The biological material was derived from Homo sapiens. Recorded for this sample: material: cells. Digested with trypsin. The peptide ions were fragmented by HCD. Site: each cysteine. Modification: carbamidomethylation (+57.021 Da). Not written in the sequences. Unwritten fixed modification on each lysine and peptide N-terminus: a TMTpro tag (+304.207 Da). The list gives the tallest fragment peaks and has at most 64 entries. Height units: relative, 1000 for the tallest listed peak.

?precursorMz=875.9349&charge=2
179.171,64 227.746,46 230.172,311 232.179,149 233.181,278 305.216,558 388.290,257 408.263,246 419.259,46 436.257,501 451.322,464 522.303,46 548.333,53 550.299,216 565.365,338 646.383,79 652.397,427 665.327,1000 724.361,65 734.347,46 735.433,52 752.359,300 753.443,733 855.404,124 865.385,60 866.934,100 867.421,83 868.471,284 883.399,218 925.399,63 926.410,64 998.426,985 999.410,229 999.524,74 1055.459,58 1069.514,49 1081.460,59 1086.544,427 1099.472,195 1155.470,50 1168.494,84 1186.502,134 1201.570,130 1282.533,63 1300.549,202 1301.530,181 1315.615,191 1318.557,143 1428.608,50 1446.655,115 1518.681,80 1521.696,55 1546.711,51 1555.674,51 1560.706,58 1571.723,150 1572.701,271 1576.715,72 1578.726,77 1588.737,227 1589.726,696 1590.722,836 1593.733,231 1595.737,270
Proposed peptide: MNDSMDTSNK
Estimated confidence: secure, 99%
Other candidates: none
Precursor error: +1.7 ppm; Explained intensity: 61%; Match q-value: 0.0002; From protein: Retinoblastoma-associated protein (RB1, P06400); Position in protein: 916-925; Residues the ladder does not order: none
Fragment ions:
305.216: tag ion
408.263: a1
436.257: b1
451.322: y1
522.303: a2
548.333: y2-NH3
550.299: b2
565.365: y2
652.397: y3
665.327: b3
724.361: a4
734.347: b4-H2O
735.433: y4-H2O
752.359: b4
753.443: y4
855.404: a5
865.385: b5-H2O
866.934: prec-H2O^2
867.421: prec-NH3^2
868.471: y5
883.399: b5
998.426: b6
1069.514: y7-NH3
1081.460: b7-H2O
1086.544: y7
1099.472: b7
1168.494: b8-H2O
1186.502: b8
1201.570: y8
1282.533: b9-H2O
1300.549: b9
1315.615: y9